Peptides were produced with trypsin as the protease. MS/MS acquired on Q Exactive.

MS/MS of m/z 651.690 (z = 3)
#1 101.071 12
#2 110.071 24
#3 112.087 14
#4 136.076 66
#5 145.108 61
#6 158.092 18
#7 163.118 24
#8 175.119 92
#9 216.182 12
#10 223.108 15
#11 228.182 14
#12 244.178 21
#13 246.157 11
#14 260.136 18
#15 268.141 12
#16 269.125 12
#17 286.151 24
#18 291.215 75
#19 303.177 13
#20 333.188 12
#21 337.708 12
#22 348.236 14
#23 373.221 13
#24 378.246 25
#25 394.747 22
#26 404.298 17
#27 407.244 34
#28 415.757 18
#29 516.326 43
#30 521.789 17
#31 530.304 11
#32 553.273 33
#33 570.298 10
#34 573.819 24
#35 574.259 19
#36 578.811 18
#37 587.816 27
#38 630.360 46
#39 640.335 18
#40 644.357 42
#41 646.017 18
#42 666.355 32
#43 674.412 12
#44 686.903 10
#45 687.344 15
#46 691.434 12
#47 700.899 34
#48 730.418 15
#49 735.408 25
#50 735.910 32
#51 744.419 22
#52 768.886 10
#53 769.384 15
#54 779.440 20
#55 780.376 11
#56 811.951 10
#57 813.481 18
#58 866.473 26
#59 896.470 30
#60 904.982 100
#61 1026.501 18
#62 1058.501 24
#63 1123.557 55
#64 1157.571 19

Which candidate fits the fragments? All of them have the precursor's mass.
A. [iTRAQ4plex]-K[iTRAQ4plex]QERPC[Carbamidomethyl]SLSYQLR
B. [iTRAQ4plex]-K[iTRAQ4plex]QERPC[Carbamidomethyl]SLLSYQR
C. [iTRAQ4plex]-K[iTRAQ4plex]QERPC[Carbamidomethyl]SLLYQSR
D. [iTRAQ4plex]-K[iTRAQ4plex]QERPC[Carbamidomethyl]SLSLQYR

[iTRAQ4plex]-K[iTRAQ4plex]QERPC[Carbamidomethyl]SLLSYQR, option B. Match counts for b and y ions: 13 for A, 17 for B, 15 for C and 14 for D.

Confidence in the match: 0.99
Interpreted peaks: 175.119 y1; 136.076 imm(Y); 145.108 intact tag; 1123.557 y9; 644.357 b8(2+); 700.899 b9(2+); 407.244 b4-NH3(2+); 553.273 y4; 735.910 b10-NH3(2+); 666.355 y5; 587.816 b7(2+); 866.473 y7; 735.408 b10-H2O(2+); 286.151 y2-NH3; 744.419 b10(2+); 779.440 y6; 415.757 b4(2+); 158.092 y1-NH3; 1026.501 y8; 640.335 y10(2+); 813.481 b4-NH3; 578.811 b7-H2O(2+); 646.017 precursor-NH3(3+); 769.384 y12(2+)+i; 112.087 imm(R-NH3); 303.177 y2; 101.071 imm(Q); 337.708 b3(2+); 674.412 b3; 768.886 y12(2+)